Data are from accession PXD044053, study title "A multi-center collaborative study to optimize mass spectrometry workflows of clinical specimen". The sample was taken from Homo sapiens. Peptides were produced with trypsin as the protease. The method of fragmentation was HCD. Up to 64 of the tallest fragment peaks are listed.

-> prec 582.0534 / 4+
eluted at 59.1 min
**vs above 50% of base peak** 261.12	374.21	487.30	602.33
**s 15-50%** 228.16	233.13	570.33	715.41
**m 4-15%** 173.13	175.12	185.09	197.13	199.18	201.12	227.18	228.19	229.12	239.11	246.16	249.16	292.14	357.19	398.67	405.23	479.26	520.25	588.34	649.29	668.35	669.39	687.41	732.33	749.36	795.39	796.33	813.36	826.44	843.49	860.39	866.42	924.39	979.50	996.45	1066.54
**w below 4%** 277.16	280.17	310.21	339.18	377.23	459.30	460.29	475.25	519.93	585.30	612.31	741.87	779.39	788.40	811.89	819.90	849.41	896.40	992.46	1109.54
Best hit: PYILTVPGHLDEM(+15.99)QLDIQAR - 85% / PYILTVP(+15.99)GHLDEMQLDIQAR - 15%
The peaks do not settle the modification site.
Modified residues: oxidation on M13 | Calculated monoisotopic mass: 2324.1835 Da | Explained intensity: 74% | Cleavages seen: 11 of 19
Marked peaks for the leading candidate:
  175.12 y1
  246.16 y2
  602.33 y5
  715.41 y6
  819.90 y14²⁺
  261.12 b2
  374.21 b3
  487.30 b4
  588.34 b5
  687.41 b6
  668.35 b12²⁺
  741.87 b13²⁺
  357.19 y3-NH3
  585.30 y5-NH3
  826.44 y7-NH3
  570.33 b5-H2O
  669.39 b6-H2O
  233.13 a2
  173.13 internal-TV-CO
  197.13 internal-VP
  199.18 internal-IL-CO
  201.12 internal-TV
  227.18 internal-IL
  229.12 internal-LD
  249.16 internal-YI-CO
  277.16 internal-YI
  292.14 internal-PGH
  405.23 internal-PGHL
  520.25 internal-PGHLD
  649.29 internal-PGHLDE